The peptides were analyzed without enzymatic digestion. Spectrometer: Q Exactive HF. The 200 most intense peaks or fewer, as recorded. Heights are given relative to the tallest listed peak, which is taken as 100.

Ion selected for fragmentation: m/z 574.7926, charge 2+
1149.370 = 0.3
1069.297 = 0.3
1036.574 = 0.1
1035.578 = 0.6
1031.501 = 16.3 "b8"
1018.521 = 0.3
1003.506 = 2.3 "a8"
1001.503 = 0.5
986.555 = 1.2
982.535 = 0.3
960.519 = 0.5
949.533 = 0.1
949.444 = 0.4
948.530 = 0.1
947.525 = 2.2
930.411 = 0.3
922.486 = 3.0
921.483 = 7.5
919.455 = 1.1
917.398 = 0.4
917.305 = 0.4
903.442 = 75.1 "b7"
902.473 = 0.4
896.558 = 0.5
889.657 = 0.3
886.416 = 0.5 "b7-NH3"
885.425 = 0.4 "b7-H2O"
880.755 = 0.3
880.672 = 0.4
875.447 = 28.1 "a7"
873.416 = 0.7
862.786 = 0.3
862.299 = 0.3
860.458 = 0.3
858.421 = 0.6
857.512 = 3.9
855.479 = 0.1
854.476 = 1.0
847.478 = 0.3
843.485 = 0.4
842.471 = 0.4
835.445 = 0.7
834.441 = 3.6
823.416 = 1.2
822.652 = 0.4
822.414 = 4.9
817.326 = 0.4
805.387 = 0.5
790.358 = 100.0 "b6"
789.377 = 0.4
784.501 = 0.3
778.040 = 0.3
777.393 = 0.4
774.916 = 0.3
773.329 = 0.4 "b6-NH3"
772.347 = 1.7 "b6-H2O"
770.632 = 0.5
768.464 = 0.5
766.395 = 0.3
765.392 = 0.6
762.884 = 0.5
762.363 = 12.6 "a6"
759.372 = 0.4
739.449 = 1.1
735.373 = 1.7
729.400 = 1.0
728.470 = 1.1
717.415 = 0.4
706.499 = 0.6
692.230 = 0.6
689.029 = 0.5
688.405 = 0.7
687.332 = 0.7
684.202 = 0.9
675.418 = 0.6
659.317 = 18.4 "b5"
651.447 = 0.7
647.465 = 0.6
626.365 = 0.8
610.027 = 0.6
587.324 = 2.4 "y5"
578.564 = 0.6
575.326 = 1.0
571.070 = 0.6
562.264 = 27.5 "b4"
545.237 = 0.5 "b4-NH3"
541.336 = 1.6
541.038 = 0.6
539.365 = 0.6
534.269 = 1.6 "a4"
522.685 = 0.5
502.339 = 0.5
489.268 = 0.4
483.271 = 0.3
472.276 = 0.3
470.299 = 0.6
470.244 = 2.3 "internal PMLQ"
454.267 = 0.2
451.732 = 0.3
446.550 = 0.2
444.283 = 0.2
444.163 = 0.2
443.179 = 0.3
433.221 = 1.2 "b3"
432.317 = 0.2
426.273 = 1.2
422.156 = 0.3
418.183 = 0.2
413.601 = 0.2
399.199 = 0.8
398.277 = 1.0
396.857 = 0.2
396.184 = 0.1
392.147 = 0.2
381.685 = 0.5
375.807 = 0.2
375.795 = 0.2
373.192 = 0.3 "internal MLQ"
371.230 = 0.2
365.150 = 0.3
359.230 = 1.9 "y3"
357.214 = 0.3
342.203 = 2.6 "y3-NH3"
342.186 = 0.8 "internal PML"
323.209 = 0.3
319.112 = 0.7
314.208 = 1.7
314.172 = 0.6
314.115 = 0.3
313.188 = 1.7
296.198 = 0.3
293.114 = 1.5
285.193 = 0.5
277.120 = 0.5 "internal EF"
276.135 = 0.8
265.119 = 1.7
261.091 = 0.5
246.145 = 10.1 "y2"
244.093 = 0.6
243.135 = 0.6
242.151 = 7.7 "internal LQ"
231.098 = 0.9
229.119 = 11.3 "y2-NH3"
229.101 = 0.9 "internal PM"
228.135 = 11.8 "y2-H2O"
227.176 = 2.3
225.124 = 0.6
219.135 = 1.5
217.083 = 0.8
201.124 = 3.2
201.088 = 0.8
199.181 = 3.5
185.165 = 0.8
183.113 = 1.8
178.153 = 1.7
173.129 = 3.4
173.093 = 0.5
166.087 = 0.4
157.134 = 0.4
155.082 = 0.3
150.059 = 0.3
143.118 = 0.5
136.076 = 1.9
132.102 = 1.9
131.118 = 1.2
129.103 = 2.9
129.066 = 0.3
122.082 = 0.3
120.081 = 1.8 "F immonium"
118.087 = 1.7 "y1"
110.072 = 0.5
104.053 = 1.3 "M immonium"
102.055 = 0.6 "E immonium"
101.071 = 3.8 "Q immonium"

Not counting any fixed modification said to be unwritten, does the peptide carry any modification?
No modifications to list.

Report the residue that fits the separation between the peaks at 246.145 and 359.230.
For a gap of 113.085, the match is leucine or isoleucine (L/I), with residue mass 113.084.

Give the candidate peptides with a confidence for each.
REFEPMLQV
Posterior probability: 0.99
Could also be: -

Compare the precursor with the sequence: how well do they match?
Error in ppm: +0.9 (calculated m/z 574.7921).

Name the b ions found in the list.
b3, b4, b5, b6, b7 and b8.